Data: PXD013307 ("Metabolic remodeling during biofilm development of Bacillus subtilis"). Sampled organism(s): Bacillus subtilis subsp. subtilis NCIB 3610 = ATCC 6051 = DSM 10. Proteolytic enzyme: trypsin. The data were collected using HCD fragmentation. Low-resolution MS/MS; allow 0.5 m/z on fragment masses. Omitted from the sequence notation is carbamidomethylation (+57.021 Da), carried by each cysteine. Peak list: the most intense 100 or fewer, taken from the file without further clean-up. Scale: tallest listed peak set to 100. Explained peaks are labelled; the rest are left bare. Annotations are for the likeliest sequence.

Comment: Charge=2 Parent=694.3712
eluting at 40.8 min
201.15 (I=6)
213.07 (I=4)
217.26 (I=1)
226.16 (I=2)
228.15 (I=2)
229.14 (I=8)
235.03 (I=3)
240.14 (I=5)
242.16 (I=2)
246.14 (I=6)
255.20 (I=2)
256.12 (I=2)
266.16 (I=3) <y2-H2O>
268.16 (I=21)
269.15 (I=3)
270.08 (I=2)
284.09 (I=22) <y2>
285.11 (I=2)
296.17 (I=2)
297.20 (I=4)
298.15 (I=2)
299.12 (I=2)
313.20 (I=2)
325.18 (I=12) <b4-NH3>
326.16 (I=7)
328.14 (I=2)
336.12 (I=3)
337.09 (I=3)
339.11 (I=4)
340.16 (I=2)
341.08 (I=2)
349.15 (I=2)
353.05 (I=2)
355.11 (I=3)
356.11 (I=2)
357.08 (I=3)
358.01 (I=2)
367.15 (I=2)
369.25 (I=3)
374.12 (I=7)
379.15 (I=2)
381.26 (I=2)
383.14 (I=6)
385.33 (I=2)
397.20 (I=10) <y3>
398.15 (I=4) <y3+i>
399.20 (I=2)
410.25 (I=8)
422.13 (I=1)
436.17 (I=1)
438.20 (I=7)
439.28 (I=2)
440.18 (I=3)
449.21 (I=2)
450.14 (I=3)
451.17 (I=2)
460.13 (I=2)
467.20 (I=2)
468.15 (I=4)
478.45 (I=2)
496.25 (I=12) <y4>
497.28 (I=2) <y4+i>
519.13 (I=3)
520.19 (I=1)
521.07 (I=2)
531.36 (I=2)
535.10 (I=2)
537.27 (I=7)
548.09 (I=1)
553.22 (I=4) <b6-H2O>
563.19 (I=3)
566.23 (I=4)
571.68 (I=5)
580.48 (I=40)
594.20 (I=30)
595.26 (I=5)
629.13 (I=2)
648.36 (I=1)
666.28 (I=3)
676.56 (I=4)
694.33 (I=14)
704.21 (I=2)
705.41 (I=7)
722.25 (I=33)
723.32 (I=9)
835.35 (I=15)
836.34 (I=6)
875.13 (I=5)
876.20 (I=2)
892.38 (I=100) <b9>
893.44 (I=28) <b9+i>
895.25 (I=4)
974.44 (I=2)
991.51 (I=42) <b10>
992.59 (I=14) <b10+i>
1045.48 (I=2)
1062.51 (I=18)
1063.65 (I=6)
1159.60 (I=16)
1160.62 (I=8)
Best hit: NAGVTQYASVLHK
Confidence: low
Competing matches: nothing close
Neutral mass: 1386.728 Da